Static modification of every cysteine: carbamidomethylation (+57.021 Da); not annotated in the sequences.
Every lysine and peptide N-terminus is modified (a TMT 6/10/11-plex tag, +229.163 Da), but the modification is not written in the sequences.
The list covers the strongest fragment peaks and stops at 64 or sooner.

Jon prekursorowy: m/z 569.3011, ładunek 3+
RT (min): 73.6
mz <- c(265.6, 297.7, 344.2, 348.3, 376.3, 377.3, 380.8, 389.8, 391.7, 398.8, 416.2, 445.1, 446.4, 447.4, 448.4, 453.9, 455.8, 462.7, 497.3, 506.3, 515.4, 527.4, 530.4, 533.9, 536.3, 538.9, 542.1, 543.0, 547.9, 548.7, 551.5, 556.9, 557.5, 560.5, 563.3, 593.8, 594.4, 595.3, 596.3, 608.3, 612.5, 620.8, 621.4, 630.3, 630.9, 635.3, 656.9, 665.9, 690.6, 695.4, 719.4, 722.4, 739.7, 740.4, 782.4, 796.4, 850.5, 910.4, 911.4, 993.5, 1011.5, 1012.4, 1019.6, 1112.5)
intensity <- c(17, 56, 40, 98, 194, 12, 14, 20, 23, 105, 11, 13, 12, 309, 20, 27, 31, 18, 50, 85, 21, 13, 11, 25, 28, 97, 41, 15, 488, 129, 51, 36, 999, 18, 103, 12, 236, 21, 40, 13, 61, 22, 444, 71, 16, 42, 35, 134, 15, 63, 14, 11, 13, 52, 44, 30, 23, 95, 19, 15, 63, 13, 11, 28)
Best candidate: FEEFQTTM(+15.99)AK (secure)
Elemental formula: C71[13C]8H122N14[15N]2O23S; Precursor mass error: +0.9 ppm; Bond coverage: 7 of 9; Organism: Homo sapiens; Neutral mass: 1704.881 Da; Order taken from the database: F1-E3
Assigned peaks: 297.7 [y3++]; 348.3 [y4++]; 376.3 [y1]; 389.8 [y5-H2O++]; 398.8 [y5++]; 447.4 [y2]; 448.4 [y2 isotope]; 453.9 [y6-H2O++]; 455.8 [b5++]; 497.3 [b6-H2O++]; 506.3 [b2 or b6++]; 536.3 [y7++]; 547.9 [b7-H2O++]; 556.9 [b7++]; 563.3 [parent-H2O+++]; 594.4 [y3]; 595.3 [y3 isotope]; 621.4 [b8-H2O++]; 630.3 [b8++]; 635.3 [b3]; 695.4 [y4]; 782.4 [b4]; 796.4 [y5]; 910.4 [b5]; 911.4 [b5 isotope]; 1011.5 [b6]; 1012.4 [b6 isotope]; 1112.5 [b7]

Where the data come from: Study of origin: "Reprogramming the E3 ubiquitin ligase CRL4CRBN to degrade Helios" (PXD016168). In terms of species, the sample is from Homo sapiens. Sample conditions: run type: fraction series; strain: Jurkat; material: cells; health: T-cell acute lymphoblastic leukemia cell line; time: 4 hours; tmt channels: vehicle (DMSO) x3, ALV1 1 µM, ALV2 1 µM; fraction: 3. The peptides come from proteins digested with trypsin. Instrument: Orbitrap Fusion Lumos; fragmentation: CID. Fragments were measured at unit resolution, so match them within 0.5 m/z.